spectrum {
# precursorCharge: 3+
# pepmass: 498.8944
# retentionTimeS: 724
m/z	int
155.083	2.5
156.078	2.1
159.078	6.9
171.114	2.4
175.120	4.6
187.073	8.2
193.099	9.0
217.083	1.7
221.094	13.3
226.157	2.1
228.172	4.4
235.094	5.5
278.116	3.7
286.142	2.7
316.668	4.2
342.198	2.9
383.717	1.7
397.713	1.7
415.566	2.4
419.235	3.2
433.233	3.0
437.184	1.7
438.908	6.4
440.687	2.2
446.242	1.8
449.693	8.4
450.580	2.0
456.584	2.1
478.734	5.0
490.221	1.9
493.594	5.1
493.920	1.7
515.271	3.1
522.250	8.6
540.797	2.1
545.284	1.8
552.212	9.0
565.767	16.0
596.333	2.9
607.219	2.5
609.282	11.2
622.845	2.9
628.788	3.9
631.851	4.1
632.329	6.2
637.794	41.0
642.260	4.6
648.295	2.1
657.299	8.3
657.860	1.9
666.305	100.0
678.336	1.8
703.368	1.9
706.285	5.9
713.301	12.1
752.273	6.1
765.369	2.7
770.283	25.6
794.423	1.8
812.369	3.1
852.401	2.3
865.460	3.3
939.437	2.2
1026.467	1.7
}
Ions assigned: {"y1+": 175.120, "y9++": 478.734, "y10++": 522.250, "y11++": 565.767, "y12++": 609.282, "y13++": 637.794, "y14++": 666.305, "b2+": 221.094, "b3+": 278.116, "y5-NH3+": 515.271, "y6-NH3+": 678.336, "y7-NH3+": 765.369, "y8-NH3+": 852.401, "y9-NH3+": 939.437, "y10-NH3+": 1026.467, "y13-H2O++": 628.788, "y14-H2O++": 657.299, "a2+": 193.099}
Rank 1: YGGSSSSSSYGSGRR [0.99]
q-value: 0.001
Residues the ladder does not order: S7-R14

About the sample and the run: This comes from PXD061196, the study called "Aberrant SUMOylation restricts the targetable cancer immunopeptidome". The sample was taken from Homo sapiens. Keep in mind that nobody digested this sample with a protease before measuring it. Measured on Q Exactive (HCD).